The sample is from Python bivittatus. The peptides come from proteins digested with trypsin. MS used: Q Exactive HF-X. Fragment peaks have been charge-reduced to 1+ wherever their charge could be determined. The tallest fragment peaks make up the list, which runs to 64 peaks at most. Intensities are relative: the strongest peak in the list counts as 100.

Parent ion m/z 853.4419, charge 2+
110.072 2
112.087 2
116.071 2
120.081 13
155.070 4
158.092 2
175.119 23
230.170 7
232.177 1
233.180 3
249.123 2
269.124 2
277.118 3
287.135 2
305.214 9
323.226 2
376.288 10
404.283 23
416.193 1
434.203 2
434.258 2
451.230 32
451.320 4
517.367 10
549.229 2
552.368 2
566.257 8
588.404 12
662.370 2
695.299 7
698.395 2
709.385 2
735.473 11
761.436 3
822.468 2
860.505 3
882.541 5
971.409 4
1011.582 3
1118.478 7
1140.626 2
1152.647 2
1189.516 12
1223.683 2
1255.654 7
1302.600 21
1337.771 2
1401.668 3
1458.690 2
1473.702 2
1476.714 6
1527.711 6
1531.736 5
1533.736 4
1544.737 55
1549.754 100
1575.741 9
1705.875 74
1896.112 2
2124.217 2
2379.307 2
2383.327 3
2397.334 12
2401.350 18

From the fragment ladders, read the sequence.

Precursor: m/z 853.4419; charge: 2+; neutral mass: 1704.869 Da.

y-ion ladder, read starting at the C-terminus, from H2O plus a proton (19.018):
y1 175.119: +156.101 = R
y3 451.230: +276.111 = a gap (could be E + F, in either order)
y4 566.257: +115.027 = D
y5 695.299: +129.042 = E
y7 971.409: +276.110 = a gap (could be E + F, in either order)
y8 1118.478: +147.069 = F
y9 1189.516: +71.038 = A
y10 1302.600: +113.084 = L/I
Intact peptide (MH+) less the final y ion: 403.28 = V with the terminal +304.21

b series, read from the N-terminus, beginning at a proton (1.007):
b1 404.283: +403.276 = V with the terminal +304.21
b2 517.367: +113.084 = L/I
b3 588.404: +71.037 = A
b4 735.473: +147.069 = F
b5 882.541: +147.068 = F
b6 1011.582: +129.041 = E
b7 1140.626: +129.044 = E
b8 1255.654: +115.028 = D
Taking water and the last b ion from MH+ leaves 432.21 = an unread stretch

Result: (+304.21)-VLAFFEED{276.111}R, incomplete where a mass is shown. L stands for leucine or isoleucine, which have the same mass.

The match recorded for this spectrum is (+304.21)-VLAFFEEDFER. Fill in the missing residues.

276.111 = FE (calculated 276.111)
Total: 1704.868 Da calculated, 1704.869 Da from the precursor.

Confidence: very strong
Peak identities:
| m/z | ion |
|---|---|
| 1705.875 | precursor |
| 451.230 | y(3) |
| 175.119 | y(1) |
| 404.283 | b(1) |
| 1302.600 | y(10) |
| 120.081 | F immonium |
| 1189.516 | y(9) |
| 588.404 | b(3) |
| 735.473 | b(4) |
| 517.367 | b(2) |
| 376.288 | a(1) |
| 305.214 | intact tag |
| 566.257 | y(4) |
| 1118.478 | y(8) |
| 695.299 | y(5) |
| 1255.654 | b(8) |
| 882.541 | b(5) |
| 971.409 | y(7) |
| 1011.582 | b(6) |
| 158.092 | y(1)-NH3 |
| 434.203 | y(3)-NH3 |
| 112.087 | R-NH3 immonium |
| 549.229 | y(4)-NH3 |
| 1140.626 | b(7) |
| 287.135 | y(2)-NH3 |